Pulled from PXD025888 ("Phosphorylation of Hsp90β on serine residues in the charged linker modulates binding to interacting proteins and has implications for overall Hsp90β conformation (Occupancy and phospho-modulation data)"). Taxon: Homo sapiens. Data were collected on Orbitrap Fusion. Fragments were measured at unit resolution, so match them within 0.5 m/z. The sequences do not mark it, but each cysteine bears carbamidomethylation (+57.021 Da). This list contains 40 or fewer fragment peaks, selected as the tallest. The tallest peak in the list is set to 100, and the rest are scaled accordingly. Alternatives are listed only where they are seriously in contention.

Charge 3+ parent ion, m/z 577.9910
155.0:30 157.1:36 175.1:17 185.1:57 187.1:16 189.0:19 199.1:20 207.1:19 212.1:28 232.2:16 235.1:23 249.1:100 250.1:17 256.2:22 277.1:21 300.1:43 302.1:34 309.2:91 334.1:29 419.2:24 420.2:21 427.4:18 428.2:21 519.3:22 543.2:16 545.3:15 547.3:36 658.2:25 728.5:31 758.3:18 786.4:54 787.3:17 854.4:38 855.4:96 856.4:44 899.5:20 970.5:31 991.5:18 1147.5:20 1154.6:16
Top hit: LYGMIYK(+8.01)PHALQPGK(+8.01)
Chance of being right: 0.99
Formula: C69[13C]12H126N16[15N]4O19S
Theoretical neutral mass: 1730.9513 Da
Error: -0.1 ppm
Cleavages seen: 9 of 14
Species: Homo sapiens
Stretches of unproven order: L1-Y2, M4-I5, H9-Q12
Assigned peaks:
a2: 249.1
y8: 855.4
y3: 309.2
y8 iso1: 856.4
b9-H2O(2+): 547.3
y13(2+): 728.5
y1: 155.0
b3: 334.1
y2: 212.1
y4-H2O: 419.2
b2: 277.1
y8(2+): 428.2
y7: 758.3
y9: 991.5
y10: 1154.6